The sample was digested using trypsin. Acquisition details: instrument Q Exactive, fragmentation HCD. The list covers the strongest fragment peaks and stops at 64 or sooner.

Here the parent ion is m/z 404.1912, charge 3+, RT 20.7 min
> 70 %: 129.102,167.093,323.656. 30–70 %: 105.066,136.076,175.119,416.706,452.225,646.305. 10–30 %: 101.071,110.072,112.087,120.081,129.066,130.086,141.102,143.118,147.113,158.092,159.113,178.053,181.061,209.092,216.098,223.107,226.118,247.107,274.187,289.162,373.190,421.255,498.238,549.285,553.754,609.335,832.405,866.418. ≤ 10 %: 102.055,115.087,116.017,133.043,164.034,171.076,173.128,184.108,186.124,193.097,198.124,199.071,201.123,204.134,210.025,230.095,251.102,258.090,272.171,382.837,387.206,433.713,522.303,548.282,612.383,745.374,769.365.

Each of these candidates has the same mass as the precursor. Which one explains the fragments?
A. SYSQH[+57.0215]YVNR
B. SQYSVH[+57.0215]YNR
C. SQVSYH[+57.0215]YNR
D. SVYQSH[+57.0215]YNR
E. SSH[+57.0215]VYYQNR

Pick B, SQYSVH[+57.0215]YNR. Tally of matched b and y ions: 5 for A, 11 for B, 7 for C, 5 for D and 2 for E.

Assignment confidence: 90%
What each peak is:
y_4^2+	323.656
imm. Y	136.076
y_1	175.119
y_3	452.225
y_4	646.305
y_6^2+	416.706
b_2	216.098
y_7^2+	498.238
y_5^2+	373.190
imm. H	110.072
y_8-NH3^2+	553.754
imm. Q	101.071
y_6	832.405
y_2	289.162
y_1-NH3	158.092
imm. R-NH3	112.087
y_5	745.374
b_2-NH3	199.071